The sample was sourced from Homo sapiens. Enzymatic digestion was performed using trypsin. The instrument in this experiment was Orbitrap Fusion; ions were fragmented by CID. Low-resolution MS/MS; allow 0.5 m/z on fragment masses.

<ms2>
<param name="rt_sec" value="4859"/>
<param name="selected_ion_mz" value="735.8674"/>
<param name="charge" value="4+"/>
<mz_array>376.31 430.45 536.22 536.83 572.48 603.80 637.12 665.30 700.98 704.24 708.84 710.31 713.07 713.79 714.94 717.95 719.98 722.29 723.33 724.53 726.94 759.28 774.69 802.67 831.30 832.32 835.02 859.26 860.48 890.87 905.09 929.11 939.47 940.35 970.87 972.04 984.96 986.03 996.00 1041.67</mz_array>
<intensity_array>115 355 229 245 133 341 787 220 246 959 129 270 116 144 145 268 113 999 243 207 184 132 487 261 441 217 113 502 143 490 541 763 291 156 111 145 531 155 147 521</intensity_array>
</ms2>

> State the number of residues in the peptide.
Residues: 18.

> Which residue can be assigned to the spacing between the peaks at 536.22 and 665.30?
With a residue mass of 129.04, glutamate (E) matches the gap of 129.08.

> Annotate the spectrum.
376.31 y_1 +K[+229.1629], 536.22 y_2 +C[+57.0215], 665.30 y_3 +E, 722.29 y_4 +G, 859.26 y_5 +H, 835.02 y_11 2+, 714.94 y_15 3+, 536.83 b_5 2+, 572.48 b_6 2+ +A, 710.31 b_8 2+ +EF, 774.69 b_9 2+ +Q, 831.30 b_10 2+ +N, 905.09 b_11 2+ +F, 984.96 b_12 2+ +C[+57.0215], 1041.67 b_13 2+ +I, 723.33 y_4 M+1

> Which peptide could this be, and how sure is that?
{"[+229.1629]-K[+229.1629]NPC[+57.0215]NAEFQNFC[+57.0215]IHGEC[+57.0215]K[+229.1629]": 0.99}

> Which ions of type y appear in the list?
y1, y2, y3, y4, y5, y11 and y15.

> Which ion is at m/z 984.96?
The signal at m/z 984.96 corresponds to b_12 2+, namely the first 12 residues (KNPCNAEFQNFC), charge 2+.

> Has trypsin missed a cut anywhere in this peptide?
1, located after K1.